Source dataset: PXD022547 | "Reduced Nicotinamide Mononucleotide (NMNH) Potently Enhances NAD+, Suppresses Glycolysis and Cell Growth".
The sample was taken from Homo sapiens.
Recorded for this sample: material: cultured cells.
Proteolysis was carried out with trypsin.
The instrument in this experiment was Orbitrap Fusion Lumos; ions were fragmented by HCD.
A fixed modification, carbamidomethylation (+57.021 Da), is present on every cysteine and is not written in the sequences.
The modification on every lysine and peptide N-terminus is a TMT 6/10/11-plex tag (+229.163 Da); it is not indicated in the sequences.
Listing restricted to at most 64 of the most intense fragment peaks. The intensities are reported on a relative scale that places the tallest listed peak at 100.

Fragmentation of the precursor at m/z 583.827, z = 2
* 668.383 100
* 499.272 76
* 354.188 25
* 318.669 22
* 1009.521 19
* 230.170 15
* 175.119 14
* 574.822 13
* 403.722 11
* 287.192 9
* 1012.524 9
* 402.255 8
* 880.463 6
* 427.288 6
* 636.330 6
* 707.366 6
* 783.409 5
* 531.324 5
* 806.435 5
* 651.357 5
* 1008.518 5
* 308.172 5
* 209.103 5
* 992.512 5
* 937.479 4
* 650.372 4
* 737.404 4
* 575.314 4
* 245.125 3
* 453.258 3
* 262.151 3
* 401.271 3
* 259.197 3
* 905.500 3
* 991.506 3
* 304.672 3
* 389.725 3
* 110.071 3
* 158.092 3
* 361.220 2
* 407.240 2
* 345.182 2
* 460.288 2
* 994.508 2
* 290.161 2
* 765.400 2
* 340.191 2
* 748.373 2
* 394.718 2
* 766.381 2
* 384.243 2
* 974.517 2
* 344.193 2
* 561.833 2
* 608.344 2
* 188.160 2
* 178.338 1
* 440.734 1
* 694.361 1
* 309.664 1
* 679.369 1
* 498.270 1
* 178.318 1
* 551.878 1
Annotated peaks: 668.383 (y6), 499.272 (b3), 354.188 (b5++), 318.669 (b4++), 230.170 (intact tag), 175.119 (y1), 574.822 (prec-H2O++), 403.722 (b6++), 287.192 (b1), 880.463 (y8), 636.330 (b4), 707.366 (b5), 783.409 (y7), 531.324 (y5), 806.435 (b6), 651.357 (y6-NH3), 308.172 (int HAV), 209.103 (int HA), 650.372 (y6-H2O), 575.314 (prec-NH3++), 245.125 (y2-NH3), 453.258 (b7++), 262.151 (y2), 259.197 (a1), 905.500 (b7), 110.071 (Imm-H), 158.092 (y1-NH3), 361.220 (y3), 407.240 (int HAVV), 345.182 (b5-H2O++), 460.288 (y4), 765.400 (y7-H2O), 394.718 (b6-H2O++), 766.381 (y7-NH3), 384.243 (b2), 974.517 (b8-H2O), 344.193 (y3-NH3), 440.734 (y8++), 309.664 (b4-H2O++), 679.369 (a5)
Sequence: GPN(deam)HAVVSR, 99%
Calculated mass: 1165.6407 Da
Bonds covered: 8 of 8
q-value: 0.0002
Protein match: Serotransferrin (TF, Q29443)
Position in protein: 608-616